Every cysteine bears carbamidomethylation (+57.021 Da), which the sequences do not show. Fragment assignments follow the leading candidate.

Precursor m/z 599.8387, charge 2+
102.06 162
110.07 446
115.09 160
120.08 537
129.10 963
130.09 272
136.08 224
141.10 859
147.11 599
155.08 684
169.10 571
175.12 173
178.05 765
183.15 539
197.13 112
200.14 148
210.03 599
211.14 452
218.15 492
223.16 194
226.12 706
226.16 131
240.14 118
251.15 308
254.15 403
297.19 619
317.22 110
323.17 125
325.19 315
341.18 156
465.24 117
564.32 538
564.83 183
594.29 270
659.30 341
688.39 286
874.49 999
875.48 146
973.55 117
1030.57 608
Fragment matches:
| m/z | ion |
|---|---|
| 147.11 | y1 +K |
| 218.15 | y2 +A |
| 317.22 | y3 +V |
| 688.39 | y6 +EEI |
| 874.49 | y8 +SV |
| 973.55 | y9 +V |
| 1030.57 | y10 +G |
| 564.32 | y11^2 +P |
| 169.10 | b2 +AP |
| 226.12 | b3 +G |
| 325.19 | b4 +V |
| 129.10 | y1-H2O |
| 130.09 | y1-NH3 |
| 200.14 | y2-H2O |
| 141.10 | a2 |
| 297.19 | a4 |
| 155.08 | PG internal |
| 254.15 | PGV internal |
| 341.18 | PGVS internal |
| 102.06 | imm. E |
ID: APGVSVEEIVAK
Probability correct: 0.99
Modifications: none; Calculated monoisotopic mass: 1197.6605 Da; Error: +2.0 ppm; Matched intensity: 62%; Bond coverage: 8 of 11; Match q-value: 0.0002; Observed mass: 1197.663 Da; Stretches of unproven order: S5-V6, E7-I9

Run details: Protease: trypsin. The measurements were made on Orbitrap Fusion. These are deconvoluted peaks, so an ion of higher charge, the precursor included, can appear at its 1+ m/z.